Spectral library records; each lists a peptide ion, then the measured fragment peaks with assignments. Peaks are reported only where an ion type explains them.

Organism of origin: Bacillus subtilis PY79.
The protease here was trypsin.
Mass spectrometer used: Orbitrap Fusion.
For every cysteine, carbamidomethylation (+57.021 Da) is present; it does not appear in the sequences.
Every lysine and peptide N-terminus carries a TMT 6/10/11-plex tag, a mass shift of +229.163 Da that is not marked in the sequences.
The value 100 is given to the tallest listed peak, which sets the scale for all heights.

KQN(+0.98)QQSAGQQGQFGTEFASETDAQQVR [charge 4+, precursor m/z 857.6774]
101.071	5	imm Q
120.081	23	imm F
175.119	10	y1
186.087	7	internal GQ
230.170	7	whole tag
274.188	3	y2
314.147	4	internal GQQ
402.247	6	y3
530.307	5	y4
587.429	6	b1
601.343	34	y5
715.487	9	b2
817.419	23	y7
830.515	100	b3
928.453	3	y8-H2O
946.463	12	y8
958.574	15	b4
1033.492	44	y9
1086.515	3	y10-H2O
1086.631	21	b5
1104.529	27	y10
1145.670	5	a6
1155.663	16	b6-H2O
1173.663	29	b6
1216.713	10	a7
1226.691	11	b7-H2O
1233.582	3	y11-H2O
1244.701	45	b7
1251.598	19	y11
1301.724	38	b8
1380.634	4	y12
1401.787	20	a9
1429.772	62	b9
1529.845	8	a10
1538.706	3	y14
1540.819	5	b10-NH3
1557.840	39	b10
1597.836	9	b11-NH3
1614.864	48	b11
1725.900	12	b12-NH3
1742.921	50	b12
1861.996	3	a13
1889.991	11	b13
1947.010	4	b14
2160.093	3	b16-NH3
2177.098	6	b16
Chance of being right: 0.95

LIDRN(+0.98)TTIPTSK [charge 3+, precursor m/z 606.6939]
230.171	76	whole tag
315.260	7	a1
343.255	10	b1
376.277	38	y1
456.340	8	b2
463.309	45	y2
564.357	13	y3
571.367	21	b3
661.410	83	y4
727.469	17	b4
825.469	7	b5-NH3
842.494	100	b5
976.590	31	y7
1016.594	12	a7
1044.591	11	b7
1818.079	28	prec
Chance of being right: 0.99

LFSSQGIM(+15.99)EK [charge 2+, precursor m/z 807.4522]
230.171	100	whole tag
315.260	32	a1
343.255	42	b1
376.277	29	y1
462.329	12	a2
487.309	9	y2-H2O
490.324	29	b2
505.320	16	y2
549.362	7	a3
577.356	19	b3
588.357	38	y3-CH4SO
636.394	6	a4
646.377	5	b4-H2O
652.356	3	y3
664.389	16	b4
701.442	8	y4-CH4SO
758.463	24	y5-CH4SO
764.453	13	a5
774.439	5	b5-H2O
775.455	99	prec-CH4SO 2+
792.448	22	b5
822.464	3	y5
849.469	42	b6
886.521	10	y6-CH4SO
934.558	43	a7
962.553	25	b7
973.553	16	y7-CH4SO
1045.591	10	b8-CH4SO
1060.585	23	y8-CH4SO
1174.634	9	b9-CH4SO
1207.654	29	y9-CH4SO
Chance of being right: 0.99

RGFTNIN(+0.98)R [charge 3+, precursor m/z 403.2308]
112.087	9	imm R-NH3
120.081	33	imm F
158.092	19	y1-NH3
175.119	77	y1
230.170	100	whole tag
272.136	5	y2-H2O
273.120	14	y2-NH3
290.146	33	y2
386.271	6	b1
415.298	11	a2
426.267	42	b2-NH3
500.248	12	y4-NH3
517.275	15	y4
562.370	14	a3
573.336	30	b3-NH3
618.322	10	y5
663.416	16	a4
673.399	7	b4-H2O
674.384	10	b4-NH3
691.411	12	b4
777.456	27	a5
788.428	19	b5-NH3
805.454	97	b5
822.413	10	y7
Chance of being right: 0.99